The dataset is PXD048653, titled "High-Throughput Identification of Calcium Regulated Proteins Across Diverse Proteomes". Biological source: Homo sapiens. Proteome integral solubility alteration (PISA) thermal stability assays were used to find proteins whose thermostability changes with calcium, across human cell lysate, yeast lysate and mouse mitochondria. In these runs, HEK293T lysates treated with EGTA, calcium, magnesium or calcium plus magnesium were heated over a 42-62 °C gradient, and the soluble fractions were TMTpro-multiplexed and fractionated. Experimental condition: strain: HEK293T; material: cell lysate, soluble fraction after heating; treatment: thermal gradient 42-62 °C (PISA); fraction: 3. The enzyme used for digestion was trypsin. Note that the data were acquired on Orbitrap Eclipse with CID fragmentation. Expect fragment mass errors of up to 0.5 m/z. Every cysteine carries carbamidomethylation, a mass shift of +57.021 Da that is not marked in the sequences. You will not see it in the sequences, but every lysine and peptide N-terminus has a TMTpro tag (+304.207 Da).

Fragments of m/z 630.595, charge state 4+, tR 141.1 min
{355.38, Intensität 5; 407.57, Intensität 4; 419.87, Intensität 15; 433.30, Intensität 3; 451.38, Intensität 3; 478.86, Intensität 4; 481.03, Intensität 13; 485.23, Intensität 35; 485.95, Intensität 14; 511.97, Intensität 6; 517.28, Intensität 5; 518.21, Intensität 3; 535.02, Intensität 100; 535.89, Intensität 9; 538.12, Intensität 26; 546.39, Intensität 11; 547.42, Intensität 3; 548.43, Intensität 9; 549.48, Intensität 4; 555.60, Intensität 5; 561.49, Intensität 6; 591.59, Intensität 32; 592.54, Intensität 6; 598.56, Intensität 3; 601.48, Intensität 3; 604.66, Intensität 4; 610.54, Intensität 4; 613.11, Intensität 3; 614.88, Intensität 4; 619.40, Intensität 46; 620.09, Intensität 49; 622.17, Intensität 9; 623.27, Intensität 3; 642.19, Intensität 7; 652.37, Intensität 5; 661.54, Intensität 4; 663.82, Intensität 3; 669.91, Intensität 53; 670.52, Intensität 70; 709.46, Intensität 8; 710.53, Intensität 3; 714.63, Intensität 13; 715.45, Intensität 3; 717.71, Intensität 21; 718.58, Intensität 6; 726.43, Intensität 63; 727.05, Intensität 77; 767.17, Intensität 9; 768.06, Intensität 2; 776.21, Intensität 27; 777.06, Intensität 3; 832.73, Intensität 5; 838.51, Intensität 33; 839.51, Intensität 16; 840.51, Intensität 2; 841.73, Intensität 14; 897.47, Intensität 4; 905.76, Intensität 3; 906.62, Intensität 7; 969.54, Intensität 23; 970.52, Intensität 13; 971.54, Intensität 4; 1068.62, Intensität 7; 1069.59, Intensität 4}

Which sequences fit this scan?
#1 QLYEMVLTYNFHQPK [99%]

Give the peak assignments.
419.87 b4^2, 451.38 y1, 481.03 y5^2, 535.02 b6^2, 538.12 y6^2, 546.39 b2, 547.42 b2 isotope, 548.43 y2, 591.59 b7^2, 619.40 y7^2, 669.91 y8^2, 709.46 b3, 710.53 b3 isotope, 714.63 b9-18^2, 717.71 y9-18^2, 726.43 y9^2, 767.17 y10-18^2, 776.21 y10^2, 838.51 b4, 839.51 b4 isotope, 841.73 y11^2, 969.54 b5, 970.52 b5 isotope, 1068.62 b6, 1069.59 b6 isotope

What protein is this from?
Tripeptidyl-peptidase 2 (TPP2, P29144), residues 818 to 832.

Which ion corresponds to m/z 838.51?
At m/z 838.51: b4, corresponding to the first 4 residues (QLYE), charge 1+.

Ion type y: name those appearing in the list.
y1, y2, y5, y6, y7, y8, y9, y10 and y11.

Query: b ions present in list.
b2, b3, b4, b5, b6 and b7.